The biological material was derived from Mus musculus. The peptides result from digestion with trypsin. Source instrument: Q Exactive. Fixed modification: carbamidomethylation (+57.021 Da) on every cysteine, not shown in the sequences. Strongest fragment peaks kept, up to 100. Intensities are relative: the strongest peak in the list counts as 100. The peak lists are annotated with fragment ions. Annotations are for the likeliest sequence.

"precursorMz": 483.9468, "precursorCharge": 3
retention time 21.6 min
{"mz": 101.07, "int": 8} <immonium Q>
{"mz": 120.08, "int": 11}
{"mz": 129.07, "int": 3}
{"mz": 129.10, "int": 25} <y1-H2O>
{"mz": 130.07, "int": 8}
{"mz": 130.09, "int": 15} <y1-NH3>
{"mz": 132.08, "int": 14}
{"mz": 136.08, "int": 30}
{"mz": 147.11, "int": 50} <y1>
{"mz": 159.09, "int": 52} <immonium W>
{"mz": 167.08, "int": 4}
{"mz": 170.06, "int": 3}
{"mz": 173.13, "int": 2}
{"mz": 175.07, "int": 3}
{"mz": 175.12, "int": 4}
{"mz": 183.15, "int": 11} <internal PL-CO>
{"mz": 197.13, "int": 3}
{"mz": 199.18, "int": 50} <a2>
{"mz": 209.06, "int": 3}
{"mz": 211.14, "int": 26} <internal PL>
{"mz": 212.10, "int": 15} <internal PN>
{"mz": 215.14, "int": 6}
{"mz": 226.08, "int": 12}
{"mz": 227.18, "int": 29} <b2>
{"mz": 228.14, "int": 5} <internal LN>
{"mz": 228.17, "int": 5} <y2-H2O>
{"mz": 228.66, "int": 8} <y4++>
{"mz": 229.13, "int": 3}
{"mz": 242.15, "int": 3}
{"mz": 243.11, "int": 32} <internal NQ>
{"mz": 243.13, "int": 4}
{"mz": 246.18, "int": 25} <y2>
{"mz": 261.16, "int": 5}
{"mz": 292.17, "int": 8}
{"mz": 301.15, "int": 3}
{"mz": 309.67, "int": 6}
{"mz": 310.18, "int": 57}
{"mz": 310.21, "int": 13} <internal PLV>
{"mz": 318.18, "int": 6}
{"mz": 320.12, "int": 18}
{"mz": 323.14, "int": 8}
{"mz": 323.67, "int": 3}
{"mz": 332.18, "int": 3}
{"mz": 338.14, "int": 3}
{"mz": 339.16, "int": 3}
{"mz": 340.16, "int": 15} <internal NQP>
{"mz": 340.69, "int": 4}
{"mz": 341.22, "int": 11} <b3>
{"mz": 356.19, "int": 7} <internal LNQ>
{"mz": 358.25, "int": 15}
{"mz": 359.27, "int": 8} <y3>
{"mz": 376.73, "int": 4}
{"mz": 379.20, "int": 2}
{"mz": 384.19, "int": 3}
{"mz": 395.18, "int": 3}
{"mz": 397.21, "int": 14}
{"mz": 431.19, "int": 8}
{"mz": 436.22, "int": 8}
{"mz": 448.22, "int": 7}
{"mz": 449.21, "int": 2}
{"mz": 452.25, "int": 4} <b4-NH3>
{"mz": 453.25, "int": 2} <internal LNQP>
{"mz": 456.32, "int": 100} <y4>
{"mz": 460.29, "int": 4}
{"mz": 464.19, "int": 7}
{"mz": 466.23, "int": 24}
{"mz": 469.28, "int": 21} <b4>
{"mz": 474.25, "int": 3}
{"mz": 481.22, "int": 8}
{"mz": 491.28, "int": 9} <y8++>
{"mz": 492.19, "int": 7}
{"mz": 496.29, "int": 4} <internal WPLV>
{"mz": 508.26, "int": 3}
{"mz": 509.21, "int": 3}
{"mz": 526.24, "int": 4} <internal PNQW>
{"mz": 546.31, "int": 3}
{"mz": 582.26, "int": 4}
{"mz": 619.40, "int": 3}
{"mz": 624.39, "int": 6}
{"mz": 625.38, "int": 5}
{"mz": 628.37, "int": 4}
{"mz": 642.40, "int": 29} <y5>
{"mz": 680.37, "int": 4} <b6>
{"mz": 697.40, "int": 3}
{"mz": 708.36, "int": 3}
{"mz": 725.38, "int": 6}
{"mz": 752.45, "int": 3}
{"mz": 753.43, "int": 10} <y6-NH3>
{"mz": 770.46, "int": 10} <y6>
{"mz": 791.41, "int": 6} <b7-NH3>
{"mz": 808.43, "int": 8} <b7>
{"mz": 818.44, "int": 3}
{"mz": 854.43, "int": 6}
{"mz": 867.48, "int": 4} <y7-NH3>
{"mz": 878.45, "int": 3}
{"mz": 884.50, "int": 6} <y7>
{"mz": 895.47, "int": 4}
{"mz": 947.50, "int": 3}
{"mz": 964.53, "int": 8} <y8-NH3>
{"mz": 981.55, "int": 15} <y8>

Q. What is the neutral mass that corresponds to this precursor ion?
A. (m/z − 1.00728) × 3 = 1448.819 Da.

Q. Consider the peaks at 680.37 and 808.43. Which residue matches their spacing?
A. The two peaks differ by 128.06; this matches glutamine (Q), residue mass 128.06.

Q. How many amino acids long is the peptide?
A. 12 residues long.

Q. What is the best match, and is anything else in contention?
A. LLNQPNQWPLVK, probability 99%

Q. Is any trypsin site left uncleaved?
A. None were missed.

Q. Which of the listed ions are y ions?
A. y1, y2, y3, y4, y5, y6, y7 and y8.

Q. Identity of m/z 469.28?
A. The peak at m/z 469.28 comes from b4, that is, the first 4 residues (LLNQ), charge 1+.